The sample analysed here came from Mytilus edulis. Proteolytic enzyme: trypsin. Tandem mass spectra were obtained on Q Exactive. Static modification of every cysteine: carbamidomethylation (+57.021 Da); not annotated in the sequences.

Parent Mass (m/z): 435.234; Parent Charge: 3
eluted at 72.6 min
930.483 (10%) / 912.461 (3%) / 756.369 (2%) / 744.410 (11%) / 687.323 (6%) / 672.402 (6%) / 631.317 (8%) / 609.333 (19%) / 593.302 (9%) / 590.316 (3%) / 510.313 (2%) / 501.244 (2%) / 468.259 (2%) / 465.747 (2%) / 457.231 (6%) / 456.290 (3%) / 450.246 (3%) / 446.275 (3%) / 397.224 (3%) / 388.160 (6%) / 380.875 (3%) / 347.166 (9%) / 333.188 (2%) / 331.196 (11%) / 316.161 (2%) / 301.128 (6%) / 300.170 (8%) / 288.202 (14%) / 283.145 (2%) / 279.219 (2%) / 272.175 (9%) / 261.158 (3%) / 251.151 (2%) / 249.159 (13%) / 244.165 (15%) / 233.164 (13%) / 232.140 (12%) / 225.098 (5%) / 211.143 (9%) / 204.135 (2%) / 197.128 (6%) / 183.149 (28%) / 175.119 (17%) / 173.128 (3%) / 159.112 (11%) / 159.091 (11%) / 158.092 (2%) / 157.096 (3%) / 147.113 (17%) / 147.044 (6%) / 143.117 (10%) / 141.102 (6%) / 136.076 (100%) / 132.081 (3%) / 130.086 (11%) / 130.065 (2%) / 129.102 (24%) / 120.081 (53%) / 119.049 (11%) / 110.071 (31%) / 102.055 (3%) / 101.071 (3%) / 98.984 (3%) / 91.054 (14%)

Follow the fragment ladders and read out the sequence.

Precursor at m/z 435.234 and 3+, hence neutral mass 1302.680 Da.

The y series goes from the C-terminus, and its starting value is water plus a proton (19.018):
y1 147.113: +128.095 = K
y2 244.165: +97.052 = P
y3 331.196: +87.031 = S
y4 468.259: +137.063 = H
y5 631.317: +163.058 = Y
y6 744.410: +113.093 = L/I
y7 930.483: +186.073 = W
MH+ - last y ion: 373.20 = an open gap

What the steps support is <gap 373.20>WLYHSPK; they leave the rest open. Leu and Ile weigh the same, so both are written L.

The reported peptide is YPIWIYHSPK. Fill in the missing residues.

YPI accounts for the 373.20 gap (calc. 373.200).
Whole peptide: calculated 1302.676 Da, measured 1302.680.

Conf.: 99%
Identified fragments: 147.11 y1, 244.17 y2, 331.20 y3, 468.26 y4, 631.32 y5, 316.16 y5(2+), 744.41 y6, 930.48 y7, 465.75 y7(2+), 380.88 y9(3+), 129.10 y1-H2O, 130.09 y1-NH3, 157.10 y3-H2O(2+), 450.25 y4-H2O, 912.46 y7-H2O, 457.23 y7-NH3(2+), 388.16 internal-YHS, 397.22 internal-PIW, 501.24 internal-IYHS, 110.07 immonium H, 136.08 immonium Y, 159.09 immonium W